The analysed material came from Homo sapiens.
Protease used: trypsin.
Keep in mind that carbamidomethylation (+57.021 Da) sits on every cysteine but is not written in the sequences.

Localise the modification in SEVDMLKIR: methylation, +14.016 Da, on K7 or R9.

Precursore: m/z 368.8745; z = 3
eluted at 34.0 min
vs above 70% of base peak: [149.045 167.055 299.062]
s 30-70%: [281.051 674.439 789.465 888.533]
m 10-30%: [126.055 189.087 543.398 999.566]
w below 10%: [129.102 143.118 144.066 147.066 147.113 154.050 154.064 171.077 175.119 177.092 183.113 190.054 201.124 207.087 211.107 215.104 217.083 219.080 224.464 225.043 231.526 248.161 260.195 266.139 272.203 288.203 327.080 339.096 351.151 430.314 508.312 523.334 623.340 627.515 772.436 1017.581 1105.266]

The modification must be on K7, not on R9, to fit y1 at 175.119 and y2 at 288.203. SEVDMLK(me)IR, with K7 as the site.

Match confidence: highly likely, 90%
Labelled peaks:
- y1, 175.119
- a2, 189.087
- b2, 217.083
- y4++, 272.203
- y2, 288.203
- y3, 430.314
- y4, 543.398
- y5, 674.439
- y6-NH3, 772.436
- y6, 789.465
- y7, 888.533
- y8-H2O, 999.566
- y8, 1017.581